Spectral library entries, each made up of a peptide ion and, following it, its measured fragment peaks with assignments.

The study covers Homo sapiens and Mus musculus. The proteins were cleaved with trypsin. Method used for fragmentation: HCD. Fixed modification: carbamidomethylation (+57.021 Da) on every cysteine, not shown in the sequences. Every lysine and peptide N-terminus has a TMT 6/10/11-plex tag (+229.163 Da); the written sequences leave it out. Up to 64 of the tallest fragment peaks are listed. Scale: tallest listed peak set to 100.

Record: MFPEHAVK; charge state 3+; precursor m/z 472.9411
> 110.071 100 <H immonium>
> 120.080 6 <F immonium>
> 136.075 5
> 157.133 3
> 158.092 5
> 170.120 8
> 173.149 4
> 175.119 24
> 176.160 4
> 181.108 7 <HA-CO internal>
> 184.118 9
> 185.071 4
> 188.159 3
> 209.103 14 <HA internal>
> 229.166 3
> 230.170 78 <intact tag>
> 247.140 3
> 248.181 15
> 267.107 3 <EH internal>
> 292.660 3
> 303.681 29
> 306.658 7
> 315.260 3
> 315.663 22
> 316.214 4
> 330.270 3
> 333.216 13 <a1+>
> 338.183 3
> 339.193 3
> 342.223 15 <y4++>
> 343.254 4
> 344.213 18
> 361.210 42 <b1+>
> 367.228 11
> 372.205 6
> 376.275 82 <y1+>
> 384.151 3
> 386.258 4
> 401.178 4
> 413.217 7
> 418.204 10
> 422.223 5
> 424.249 5
> 436.220 37 <b5++>
> 441.275 5
> 445.261 24
> 455.268 3 <y6++>
> 475.344 75 <y2+>
> 480.284 13 <a2+>
> 496.265 3
> 508.279 95 <b2+>
> 531.289 11
> 539.281 3
> 546.381 87 <y3+>
> 602.326 24
> 605.335 8 <b3+>
> 630.320 19
> 673.363 10
> 683.440 8 <y4+>
> 706.379 36 <a4+>
> 721.408 3
> 734.374 96 <b4+>
> 786.461 4
> 788.497 5
Certainty: very high, 99%

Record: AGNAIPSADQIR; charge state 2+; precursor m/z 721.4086
> 110.071 4
> 136.075 7
> 158.092 6 <y1-NH3+>
> 173.149 5
> 175.119 25 <y1+>
> 176.159 6
> 178.302 3
> 188.159 6
> 230.170 100 <intact tag>
> 242.150 5
> 248.181 7
> 273.212 6 <a1+>
> 285.212 8
> 301.207 6 <b1+>
> 313.207 6
> 333.216 29
> 358.230 4 <b2+>
> 361.211 88
> 371.158 4 <PSAD internal>
> 376.277 7
> 406.265 20
> 416.262 21 <y3+>
> 418.241 39
> 446.300 15
> 460.273 5
> 472.272 8 <b3+>
> 473.327 3
> 474.295 72
> 491.321 8
> 495.290 3
> 515.314 7 <a4+>
> 531.305 6
> 543.309 18 <b4+>
> 574.358 11
> 602.354 50
> 603.337 7
> 618.347 7
> 620.364 21
> 628.398 6 <a5+>
> 656.393 21 <b5+>
> 659.409 11
> 661.328 4
> 677.385 4
> 689.371 67
> 703.403 6
> 704.390 9
> 712.892 3 <parent-NH3++>
> 760.399 4
> 786.410 14 <y7+>
> 847.424 4
> 899.494 4 <y8+>
> 918.460 6
> 960.500 9
> 970.532 5 <y9+>
> 1026.545 4 <b9+>
> 1065.533 6
> 1141.600 6 <y11+>
> 1212.646 5
> 1219.607 6
> 1220.610 16
> 1222.619 6
> 1283.667 6
> 1284.666 13
> 1287.670 11
Certainty: high, 90%

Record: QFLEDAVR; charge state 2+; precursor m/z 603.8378
> 110.071 31
> 112.087 7 <R-NH3 immonium>
> 149.298 7
> 158.093 17 <y1-NH3+>
> 173.150 8
> 175.119 96 <y1+>
> 176.160 8
> 188.160 6
> 230.170 77 <intact tag>
> 248.181 9
> 257.161 14 <y2-NH3+>
> 278.162 6
> 301.169 8
> 317.203 8
> 330.235 16 <a1+>
> 345.225 100 <y3+>
> 358.229 37 <b1+>
> 359.213 6
> 376.277 55
> 388.240 11
> 389.244 16
> 460.253 21 <y4+>
> 464.274 15
> 474.243 10
> 475.339 9
> 491.302 6
> 501.325 8
> 502.329 21
> 503.330 52
> 505.299 33 <b2+>
> 517.318 8
> 548.275 8
> 560.358 17
> 573.320 10
> 576.382 14
> 590.386 6 <a3+>
> 595.328 9 <parent-NH3++>
> 601.332 10
> 618.382 29 <b3+>
> 635.403 9
> 668.823 18
> 702.378 10 <y6+>
> 704.332 7
> 704.819 9
> 716.414 14
> 743.384 7
> 747.424 19 <b4+>
> 752.381 15
> 762.342 6
> 765.381 10
> 818.369 6
> 826.379 6
> 826.879 19
> 828.380 19
> 849.443 28 <y7+>
> 862.450 86 <b5+>
> 866.426 7
> 933.487 42 <b6+>
> 977.505 14
> 1031.535 8
> 1032.533 13
> 1048.542 36
> 1049.543 66
> 1052.550 39
Certainty: very high, 99%

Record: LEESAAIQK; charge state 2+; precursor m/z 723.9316
> 110.071 10
> 117.327 2
> 118.665 3
> 119.848 3
> 136.075 10
> 173.149 5
> 175.119 12
> 176.159 5
> 178.304 4
> 188.159 5
> 225.620 4
> 230.170 100 <intact tag>
> 248.181 9
> 272.172 8
> 273.213 6
> 301.208 6
> 315.259 10 <a1+>
> 343.255 12 <b1+>
> 376.277 42 <y1+>
> 444.301 6 <a2+>
> 472.298 11 <b2+>
> 481.288 6
> 495.288 33
> 501.284 9
> 504.335 17 <y2+>
> 537.834 11
> 551.829 10
> 584.327 6
> 595.352 4
> 601.341 17 <b3+>
> 617.417 9 <y3+>
> 619.369 8
> 648.322 7
> 686.426 6
> 688.366 11 <b4+>
> 688.480 6
> 692.394 7
> 714.404 5
> 714.903 7
> 715.413 17 <parent-NH3++>
> 759.413 13 <b5+>
> 802.456 5 <a6+>
> 830.450 23 <b6+>
> 848.377 5
> 857.398 4
> 895.409 6
> 943.538 15 <b7+>
> 975.578 8 <y7+>
> 989.579 7
> 1010.555 5
> 1032.460 4
> 1071.566 11
> 1072.594 5
> 1089.610 7
> 1104.608 9 <y8+>
> 1168.728 5
> 1217.693 7
> 1254.686 5
> 1271.732 5
> 1274.691 5
> 1288.706 17
> 1289.711 31
> 1290.694 16
> 1291.724 25
Certainty: very high, 99%

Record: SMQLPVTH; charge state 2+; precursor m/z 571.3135
> 110.071 29 <H immonium>
> 120.080 4
> 136.075 5
> 156.076 82 <y1+>
> 158.092 7
> 169.133 7 <PV-CO internal>
> 175.119 23
> 195.087 4
> 197.128 6 <PV internal>
> 230.170 54 <intact tag>
> 239.113 27 <y2-H2O+>
> 245.125 7
> 248.180 8
> 257.124 50 <y2+>
> 262.151 92
> 280.165 4 <PVT-H2O internal>
> 280.220 12
> 288.653 6
> 294.218 9
> 298.176 7 <PVT internal>
> 317.202 8 <b1+>
> 345.197 13
> 359.211 4
> 361.752 18
> 369.188 8
> 375.749 8
> 376.274 11
> 430.298 4
> 448.244 17 <b2+>
> 453.246 9 <y4+>
> 458.283 10
> 465.268 7
> 472.298 6
> 473.168 4
> 474.800 7
> 488.798 14
> 490.263 8
> 497.770 4
> 539.304 6
> 548.307 13 <a3+>
> 554.317 5
> 557.351 12
> 562.830 6
> 576.302 90 <b3+>
> 586.331 4
> 611.832 39
> 661.392 23 <a4+>
> 670.435 9
> 689.386 100 <b4+>
> 725.887 28
> 757.467 9
> 777.394 6
> 777.899 10
> 779.401 10
> 786.441 14 <b5+>
> 798.484 12
> 857.511 10 <a6+>
> 885.508 21 <b6+>
> 913.510 4
> 962.426 7
> 968.546 6 <b7-H2O+>
> 984.543 11
> 985.547 12
> 986.552 17 <b7+>
Certainty: very high, 99%